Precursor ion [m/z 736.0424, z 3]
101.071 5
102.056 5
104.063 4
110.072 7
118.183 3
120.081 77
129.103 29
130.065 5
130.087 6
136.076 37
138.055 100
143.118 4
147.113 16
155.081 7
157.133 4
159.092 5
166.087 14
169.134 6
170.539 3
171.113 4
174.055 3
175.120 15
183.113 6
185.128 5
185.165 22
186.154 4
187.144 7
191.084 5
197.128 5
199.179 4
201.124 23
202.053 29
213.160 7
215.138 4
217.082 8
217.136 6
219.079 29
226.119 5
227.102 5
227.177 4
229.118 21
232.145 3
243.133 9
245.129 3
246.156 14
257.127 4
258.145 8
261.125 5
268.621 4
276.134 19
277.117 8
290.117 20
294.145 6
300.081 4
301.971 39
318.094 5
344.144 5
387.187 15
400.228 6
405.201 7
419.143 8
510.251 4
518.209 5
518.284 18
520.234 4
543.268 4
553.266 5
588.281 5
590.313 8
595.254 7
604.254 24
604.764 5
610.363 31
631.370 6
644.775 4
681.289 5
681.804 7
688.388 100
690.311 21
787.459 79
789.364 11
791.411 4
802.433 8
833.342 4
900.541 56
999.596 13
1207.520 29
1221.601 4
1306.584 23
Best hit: IDDKW[+31.9898]VTDSDVIVGILEEK
How sure: good, 90%
Modified residues: dioxidation on W5
Formula: C97H156N22O36
Calculated monoisotopic mass: 2205.1053 Da
Matched intensity: 44%
Cleavages seen: 12 of 18
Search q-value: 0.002
Taxon: Arabidopsis thaliana
Observed mass: 2205.105 Da
Residues the ladder does not order: I1-D2, K4-W5, T7-D10
Assignments: 688.388 (y(6)) | 787.459 (y(7)) | 900.541 (y(8)) | 129.103 (y(1)-18) | 1207.520 (b(10)) | 604.254 (b(10)^2) | 201.124 (a(2)) | 1306.584 (b(11)) | 229.118 (b(2)) | 690.311 (b(5)) | 518.284 (y(4)) | 147.113 (y(1)) | 387.187 (y(3)-18) | 999.596 (y(9)) | 789.364 (b(6)) | 419.143 (int. TDSD) | 258.145 (y(2)-18) | 405.201 (y(3)) | 595.254 (b(10)-18^2) | 631.370 (y(5)) | 130.087 (y(1)-17) | 159.092 (immonium W) | 102.056 (immonium E) | 318.094 (int. DSD) | 344.144 (b(3)) | 300.081 (int. DSD-18)

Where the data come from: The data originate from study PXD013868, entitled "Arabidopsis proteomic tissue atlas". The sample under study is from Arabidopsis thaliana. Experimental condition: strain: Columbia-0; genotype: wild type. Proteins were subjected to digestion with trypsin. Acquired on Q Exactive HF with HCD.